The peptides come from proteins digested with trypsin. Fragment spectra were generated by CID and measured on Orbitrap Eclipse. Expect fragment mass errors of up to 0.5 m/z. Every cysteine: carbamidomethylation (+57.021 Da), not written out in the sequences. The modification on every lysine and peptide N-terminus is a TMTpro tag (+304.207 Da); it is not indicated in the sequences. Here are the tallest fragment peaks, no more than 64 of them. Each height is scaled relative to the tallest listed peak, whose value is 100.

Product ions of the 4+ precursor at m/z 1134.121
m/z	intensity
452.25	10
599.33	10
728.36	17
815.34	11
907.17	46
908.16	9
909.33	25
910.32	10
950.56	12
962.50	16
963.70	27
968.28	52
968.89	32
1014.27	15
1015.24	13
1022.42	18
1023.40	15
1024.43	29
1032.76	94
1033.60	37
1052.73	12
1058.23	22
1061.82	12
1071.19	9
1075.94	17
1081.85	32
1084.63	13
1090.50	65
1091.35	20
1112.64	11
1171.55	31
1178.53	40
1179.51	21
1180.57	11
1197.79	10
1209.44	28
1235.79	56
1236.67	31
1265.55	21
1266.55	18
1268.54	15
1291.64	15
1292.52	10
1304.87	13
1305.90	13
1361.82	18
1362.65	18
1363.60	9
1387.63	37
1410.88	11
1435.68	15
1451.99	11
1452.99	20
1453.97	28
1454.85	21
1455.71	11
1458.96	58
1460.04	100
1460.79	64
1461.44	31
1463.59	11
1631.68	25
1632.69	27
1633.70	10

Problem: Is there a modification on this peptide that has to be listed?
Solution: None to report.

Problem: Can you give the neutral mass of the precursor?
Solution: Subtract 1.00728 from the m/z and multiply the result by 4: 4532.455 Da.

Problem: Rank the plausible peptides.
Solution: ANLEAFTVDKDITLTNDKPATAIGVIGNFTDAER
Est. probability: 99%
Close rivals: none found

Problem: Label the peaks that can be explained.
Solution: 907.17 b11++ | 909.33 y8 | 910.32 y8 13C | 950.56 b6 | 963.70 b12++ | 968.28 b18+++ | 1014.27 b13++ | 1022.42 y9 | 1023.40 y9 13C | 1032.76 y17++ | 1081.85 b22+++ | 1090.50 y18++ or y25+++ | 1171.55 b25+++ | 1178.53 y11 | 1179.51 y11 13C | 1197.79 y20++ | 1235.79 b17++ | 1265.55 b9 | 1266.55 b9 13C | 1291.64 y12 | 1292.52 y12 13C | 1304.87 y22++ | 1362.65 y13 | 1363.60 y13 13C | 1451.99 b18++ | 1453.97 b33+++ | 1463.59 y14 | 1631.68 y16 | 1632.69 y16 13C

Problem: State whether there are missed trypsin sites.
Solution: It contains 1, located after K10.

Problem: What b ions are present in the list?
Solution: b6, b9, b11, b12, b13, b17, b18, b22, b25 and b33.